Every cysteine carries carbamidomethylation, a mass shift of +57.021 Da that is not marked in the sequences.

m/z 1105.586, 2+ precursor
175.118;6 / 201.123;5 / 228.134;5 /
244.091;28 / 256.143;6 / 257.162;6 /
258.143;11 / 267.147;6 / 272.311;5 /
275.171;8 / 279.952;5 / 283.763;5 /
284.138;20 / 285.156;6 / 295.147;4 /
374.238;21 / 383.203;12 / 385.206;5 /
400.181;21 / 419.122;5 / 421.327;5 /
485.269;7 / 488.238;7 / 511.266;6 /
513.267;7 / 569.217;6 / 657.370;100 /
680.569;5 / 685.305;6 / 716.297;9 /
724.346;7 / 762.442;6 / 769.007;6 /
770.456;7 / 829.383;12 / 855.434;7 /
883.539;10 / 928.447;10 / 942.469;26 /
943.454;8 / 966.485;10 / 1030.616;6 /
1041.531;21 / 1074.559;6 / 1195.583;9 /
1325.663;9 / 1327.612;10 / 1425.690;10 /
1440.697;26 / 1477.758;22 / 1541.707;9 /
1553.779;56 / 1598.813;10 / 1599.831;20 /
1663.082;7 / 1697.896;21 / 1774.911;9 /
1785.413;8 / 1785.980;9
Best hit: GVQDIVSGEGTHFLIPWVQK
Confidence: 0.99
Modified residues: none
Formula: C102H156N26O29
Calculated mass: 2209.1532 Da
Backbone bonds with an ion: 11 of 19
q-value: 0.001
Protein: Prohibitin (MEDL_50108, A0A8S3U687)
Neutral mass: 2209.157 Da
Order not shown by the fragments: G1-Q3, S7-G10, T11-H12, P16-W17, Q19-K20
Interpreted peaks:
| m/z | ion |
|---|---|
| 275.171 | y2 +QK |
| 374.238 | y3 +V |
| 657.370 | y5 +PW |
| 770.456 | y6 +I |
| 883.539 | y7 +L |
| 1030.616 | y8 +F |
| 1598.813 | y14 |
| 1697.896 | y15 +V |
| 285.156 | b3 +GVQ |
| 400.181 | b4 +D |
| 513.267 | b5 +I |
| 942.469 | b10 |
| 1327.612 | b13 +THF |
| 1440.697 | b14 +L |
| 1553.779 | b15 +I |
| 258.143 | y2-NH3 |
| 267.147 | b3-H2O |
| 257.162 | a3 |
| 485.269 | a5 |
| 228.134 | internal-VQ |
| 244.091 | internal-QD |
| 256.143 | internal-PW-CO |
| 284.138 | internal-PW |
| 511.266 | internal-PWVQ |

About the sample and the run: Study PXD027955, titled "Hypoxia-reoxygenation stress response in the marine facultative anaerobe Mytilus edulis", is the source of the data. The biological source of the sample is Mytilus edulis. Recorded for this sample: material: digestive gland mitochondria; extract: phosphoprotein enrichment; treatment: normoxic control. The peptides result from digestion with trypsin. Instrument for these spectra: Q Exactive.